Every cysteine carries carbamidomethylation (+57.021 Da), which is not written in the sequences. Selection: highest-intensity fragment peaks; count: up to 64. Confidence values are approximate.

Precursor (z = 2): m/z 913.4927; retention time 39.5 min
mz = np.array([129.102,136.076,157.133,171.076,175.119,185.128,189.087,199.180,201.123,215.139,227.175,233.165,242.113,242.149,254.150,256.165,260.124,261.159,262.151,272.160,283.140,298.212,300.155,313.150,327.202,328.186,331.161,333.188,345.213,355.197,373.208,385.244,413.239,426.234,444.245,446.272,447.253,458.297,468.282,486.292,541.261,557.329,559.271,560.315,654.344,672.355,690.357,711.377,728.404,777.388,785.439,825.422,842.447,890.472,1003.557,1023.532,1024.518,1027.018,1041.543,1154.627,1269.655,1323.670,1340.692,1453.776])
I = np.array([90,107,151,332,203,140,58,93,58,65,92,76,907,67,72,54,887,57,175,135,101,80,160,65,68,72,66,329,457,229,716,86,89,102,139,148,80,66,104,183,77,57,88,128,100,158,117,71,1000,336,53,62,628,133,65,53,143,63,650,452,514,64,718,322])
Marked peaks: {"175.119": "y1", "262.151": "y2", "333.188": "y3", "446.272": "y4", "560.315": "y5", "728.404": "y7", "842.447": "y8", "1041.543": "y10", "1154.627": "y11", "1269.655": "y12", "1340.692": "y13", "1453.776": "y14", "189.087": "b2", "260.124": "b3", "373.208": "b4", "486.292": "b5", "557.329": "b6", "672.355": "b7", "785.439": "b8", "711.377": "y7-NH3", "825.422": "y8-NH3", "1023.532": "y10-H2O", "1024.518": "y10-NH3", "1323.670": "y13-NH3", "171.076": "b2-H2O", "242.113": "b3-H2O", "355.197": "b4-H2O", "468.282": "b5-H2O", "654.344": "b7-H2O", "345.213": "a4", "458.297": "a5", "157.133": "internal AI-CO", "185.128": "internal AI", "199.180": "internal II-CO", "227.175": "internal II", "242.149": "internal LQ", "254.150": "internal SAI-H2O", "272.160": "internal SAI", "283.140": "internal ANP", "298.212": "internal AII", "300.155": "internal IAD", "385.244": "internal SAII", "413.239": "internal IIAD"}
Plausible peptides: {"TSAIIADLQANPANIASR": "99%"}
PTMs: none
Formula: C77H132N24O27
Monoisotopic mass: 1824.9694 Da
Bonds covered: 14 of 17
Protein: Transketolase (tktA, B6EMW0)
Observed mass: 1824.971 Da
Residues whose order the peaks leave open: T1-S2, Q9-A10, P12-A13

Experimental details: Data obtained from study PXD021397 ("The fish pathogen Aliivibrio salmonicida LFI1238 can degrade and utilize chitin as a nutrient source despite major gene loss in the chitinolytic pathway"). Taxonomy: Aliivibrio salmonicida LFI1238. Experimental condition: strain: LFI1238; medium: minimal medium with 1% beta-chitin as sole carbon source; time: mid-exponential phase. Protease for the digest: trypsin. Instrument = Q Exactive; fragmentation = HCD.